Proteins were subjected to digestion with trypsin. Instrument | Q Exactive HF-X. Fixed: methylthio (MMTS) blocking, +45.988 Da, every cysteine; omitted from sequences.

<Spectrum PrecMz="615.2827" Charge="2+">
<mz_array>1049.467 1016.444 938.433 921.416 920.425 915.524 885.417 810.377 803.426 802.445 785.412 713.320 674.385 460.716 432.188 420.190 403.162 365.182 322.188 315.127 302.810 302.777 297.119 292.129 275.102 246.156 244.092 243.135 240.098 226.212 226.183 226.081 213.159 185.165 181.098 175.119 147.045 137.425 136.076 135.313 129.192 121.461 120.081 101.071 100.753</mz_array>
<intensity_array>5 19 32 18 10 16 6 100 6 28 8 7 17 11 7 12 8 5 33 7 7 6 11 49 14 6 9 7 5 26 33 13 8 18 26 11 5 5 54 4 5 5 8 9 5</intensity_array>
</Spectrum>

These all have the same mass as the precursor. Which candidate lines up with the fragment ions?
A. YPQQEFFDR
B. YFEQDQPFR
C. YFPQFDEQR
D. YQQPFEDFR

Answer: D
Matched b and y ions per candidate: 2 for A, 2 for B, 1 for C and 7 for D.

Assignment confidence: secure, 99%
Peak identities:
ion	m/z
immonium Q	101.071
immonium F	120.081
immonium Y	136.076
y1	175.119
b2-17	275.102
b2	292.129
y2	322.188
b3-17	403.162
b3	420.190
y7-18^2	460.716
y5	713.320
y6	810.377
y7-18	920.425
y7-17	921.416
y7	938.433
y8-17	1049.467